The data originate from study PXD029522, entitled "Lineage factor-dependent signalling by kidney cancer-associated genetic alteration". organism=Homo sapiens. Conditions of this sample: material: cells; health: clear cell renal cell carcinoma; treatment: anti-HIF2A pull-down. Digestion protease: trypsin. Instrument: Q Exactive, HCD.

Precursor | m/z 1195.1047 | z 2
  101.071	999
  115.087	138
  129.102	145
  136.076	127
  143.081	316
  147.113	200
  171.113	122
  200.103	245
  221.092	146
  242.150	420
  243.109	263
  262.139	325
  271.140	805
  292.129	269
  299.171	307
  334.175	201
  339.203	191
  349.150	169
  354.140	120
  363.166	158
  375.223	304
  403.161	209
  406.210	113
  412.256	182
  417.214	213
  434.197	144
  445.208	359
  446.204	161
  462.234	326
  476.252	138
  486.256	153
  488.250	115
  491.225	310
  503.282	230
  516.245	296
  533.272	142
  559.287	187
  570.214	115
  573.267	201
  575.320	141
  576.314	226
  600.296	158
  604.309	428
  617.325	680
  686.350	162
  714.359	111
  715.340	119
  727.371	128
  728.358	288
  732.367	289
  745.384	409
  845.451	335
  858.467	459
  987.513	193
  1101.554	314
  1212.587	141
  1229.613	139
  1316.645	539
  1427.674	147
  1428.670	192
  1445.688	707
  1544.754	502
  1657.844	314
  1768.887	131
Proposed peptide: AAQYGLQLVESQNELQNQLDK
Chance of being right: 99%
Modifications: none
Elemental formula: C102H165N29O37
Calculated monoisotopic mass: 2388.1921 Da
Error: +1.1 ppm
Bond coverage: 18 of 20
Organism: Homo sapiens
Order taken from the database: Y4-G5
Peak assignments: 101.071 (immonium Q) | 271.140 (b3) | 1445.688 (y12) | 617.325 (y5) | 1316.645 (y11) | 1544.754 (y13) | 858.467 (y7) | 604.309 (b6) | 242.150 (internal LQ) | 745.384 (y6) | 845.451 (b8) | 462.234 (internal QYGL) | 262.139 (y2) | 143.081 (b2) | 1657.844 (y14) | 1101.554 (y9) | 491.225 (b5) | 299.171 (internal GLQ) | 375.223 (y3) | 732.367 (b7) | 728.358 (y6-17) | 292.129 (internal QY) | 243.109 (internal QN) | 200.103 (internal AQ) | 503.282 (y4) | 576.314 (a6) | 334.175 (internal YGL) | 147.113 (y1) | 987.513 (y8) | 1428.670 (y12-17) | 412.256 (internal GLQL) | 349.150 (internal QYG) | 363.166 (internal AQY) | 600.296 (y5-17) | 486.256 (y4-17) | 1427.674 (y12-18) | 221.092 (internal YG) | 129.102 (y1-18) | 1212.587 (y10-17) | 1229.613 (y10) | 115.087 (a2) | 727.371 (y6-18) | 136.076 (immonium Y) | 171.113 (internal GL) | 715.340 (b7-17) | 714.359 (b7-18)